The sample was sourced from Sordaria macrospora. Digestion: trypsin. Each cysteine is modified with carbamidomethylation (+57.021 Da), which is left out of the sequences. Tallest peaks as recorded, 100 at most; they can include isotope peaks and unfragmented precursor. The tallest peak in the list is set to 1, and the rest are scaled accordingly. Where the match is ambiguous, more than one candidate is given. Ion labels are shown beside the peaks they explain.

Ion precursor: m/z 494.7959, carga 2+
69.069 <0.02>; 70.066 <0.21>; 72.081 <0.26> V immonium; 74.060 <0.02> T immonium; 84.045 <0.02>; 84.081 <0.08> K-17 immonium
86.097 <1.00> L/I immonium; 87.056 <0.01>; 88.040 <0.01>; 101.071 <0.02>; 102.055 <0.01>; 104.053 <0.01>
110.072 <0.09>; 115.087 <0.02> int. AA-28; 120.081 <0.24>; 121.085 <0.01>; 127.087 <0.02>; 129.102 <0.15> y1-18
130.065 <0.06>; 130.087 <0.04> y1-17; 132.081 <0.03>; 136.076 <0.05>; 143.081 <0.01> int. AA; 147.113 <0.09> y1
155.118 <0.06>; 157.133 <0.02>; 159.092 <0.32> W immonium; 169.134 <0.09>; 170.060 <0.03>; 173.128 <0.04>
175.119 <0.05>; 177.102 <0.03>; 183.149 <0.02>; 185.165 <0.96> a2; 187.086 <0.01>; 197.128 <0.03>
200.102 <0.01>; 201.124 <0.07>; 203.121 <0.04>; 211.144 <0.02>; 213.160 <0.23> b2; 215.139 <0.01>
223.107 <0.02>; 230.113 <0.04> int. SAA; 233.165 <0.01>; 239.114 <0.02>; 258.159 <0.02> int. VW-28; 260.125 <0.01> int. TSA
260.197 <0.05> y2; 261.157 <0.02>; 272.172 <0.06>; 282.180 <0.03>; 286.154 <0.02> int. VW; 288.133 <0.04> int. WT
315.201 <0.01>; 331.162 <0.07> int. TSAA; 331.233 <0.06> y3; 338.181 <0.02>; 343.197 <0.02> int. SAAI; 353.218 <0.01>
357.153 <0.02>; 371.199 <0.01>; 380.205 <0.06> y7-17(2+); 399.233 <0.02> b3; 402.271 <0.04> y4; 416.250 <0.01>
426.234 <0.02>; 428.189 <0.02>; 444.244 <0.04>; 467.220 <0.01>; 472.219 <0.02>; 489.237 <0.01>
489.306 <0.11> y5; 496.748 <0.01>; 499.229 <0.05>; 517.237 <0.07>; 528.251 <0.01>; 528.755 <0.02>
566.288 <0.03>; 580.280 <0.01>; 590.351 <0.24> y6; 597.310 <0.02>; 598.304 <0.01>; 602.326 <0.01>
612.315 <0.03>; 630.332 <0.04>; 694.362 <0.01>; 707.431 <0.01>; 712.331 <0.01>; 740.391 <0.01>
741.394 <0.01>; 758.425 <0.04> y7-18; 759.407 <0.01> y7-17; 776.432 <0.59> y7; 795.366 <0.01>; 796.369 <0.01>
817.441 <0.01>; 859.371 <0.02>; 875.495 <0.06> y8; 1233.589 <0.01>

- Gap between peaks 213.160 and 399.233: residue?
  Gap: 186.073 | Match: tryptophan (W) | Residue mass: 186.079

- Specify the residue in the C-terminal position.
  K, that is, lysine.

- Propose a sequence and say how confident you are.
    IVWTSAAIK: very strong, 99%

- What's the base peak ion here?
  m/z: 86.097 | Ion: L/I immonium | Description: the immonium ion of leucine or isoleucine

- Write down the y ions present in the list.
  y1, y2, y3, y4, y5, y6, y7 and y8.

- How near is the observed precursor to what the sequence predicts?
  Theory gives m/z 494.7949; the error is then +2.0 ppm.